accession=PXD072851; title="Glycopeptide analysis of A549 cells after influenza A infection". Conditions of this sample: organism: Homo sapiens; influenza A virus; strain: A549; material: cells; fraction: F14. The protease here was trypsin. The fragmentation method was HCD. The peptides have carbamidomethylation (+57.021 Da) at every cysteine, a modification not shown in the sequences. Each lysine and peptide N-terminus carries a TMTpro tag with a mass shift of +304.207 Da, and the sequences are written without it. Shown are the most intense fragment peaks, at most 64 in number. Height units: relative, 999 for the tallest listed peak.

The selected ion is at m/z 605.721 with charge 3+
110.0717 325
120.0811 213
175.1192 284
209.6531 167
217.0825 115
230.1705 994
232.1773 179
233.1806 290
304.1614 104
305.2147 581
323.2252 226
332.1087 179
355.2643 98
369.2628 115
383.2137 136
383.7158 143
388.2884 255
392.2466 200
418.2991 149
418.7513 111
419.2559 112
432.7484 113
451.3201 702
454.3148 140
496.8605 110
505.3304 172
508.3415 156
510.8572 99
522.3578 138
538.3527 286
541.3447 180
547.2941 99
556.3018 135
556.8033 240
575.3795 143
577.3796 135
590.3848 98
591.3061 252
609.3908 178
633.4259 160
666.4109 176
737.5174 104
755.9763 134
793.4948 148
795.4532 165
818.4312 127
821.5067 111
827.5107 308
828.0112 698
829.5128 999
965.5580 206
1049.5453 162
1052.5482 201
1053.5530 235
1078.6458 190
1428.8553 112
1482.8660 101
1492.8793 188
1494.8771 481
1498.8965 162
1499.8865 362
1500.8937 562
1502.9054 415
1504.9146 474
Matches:
* KLGLEQSK	secure, 99%
Mods: only the fixed ones; Elemental formula: C63[13C]21H146N14[15N]6O22; Monoisotopic mass: 1814.1447 Da; Intensity explained: 19%; Bond coverage: 7 of 7; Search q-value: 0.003; From protein: Pseudouridylate synthase RPUSD4, mitochondrial (RPUSD4, Q96CM3); Location: 307-314; Neutral mass: 1814.141 Da
Peak identities: 305.2147 = intact tag, 369.2628 = b1++, 451.3201 = y1, 454.3148 = b3++, 510.8572 = b4++, 538.3527 = y2, 575.3795 = b5++, 666.4109 = y3, 737.5174 = b1, 795.4532 = y4, 965.5580 = y6, 1078.6458 = y7